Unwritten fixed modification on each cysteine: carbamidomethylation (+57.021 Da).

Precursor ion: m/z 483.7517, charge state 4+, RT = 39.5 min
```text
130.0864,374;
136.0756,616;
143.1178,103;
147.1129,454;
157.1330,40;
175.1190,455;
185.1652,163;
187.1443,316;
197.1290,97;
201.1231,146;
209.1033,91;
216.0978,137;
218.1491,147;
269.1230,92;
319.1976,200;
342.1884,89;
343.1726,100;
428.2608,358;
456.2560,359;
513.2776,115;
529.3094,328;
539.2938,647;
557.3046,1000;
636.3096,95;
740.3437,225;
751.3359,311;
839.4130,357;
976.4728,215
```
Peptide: ERGITINTAHVEYETAK
Posterior probability: 99%
PTMs: none
Bonds covered: 9 of 16
Residues whose order the peaks leave open: E1-G3, I6-A9, E12-E14
Marked peaks:
130.0864	y1-NH3
136.0756	immonium Y
147.1129	y1
201.1231	y2-NH3
209.1033	AH internal
216.0978	NT internal
218.1491	y2
269.1230	b2-NH3
319.1976	y3
343.1726	b3
428.2608	a4
456.2560	b4
529.3094	a5
539.2938	b5-H2O
557.3046	b5
740.3437	y6
839.4130	y7
976.4728	y8

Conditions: Proteins were subjected to digestion with trypsin. Instrument = Q Exactive.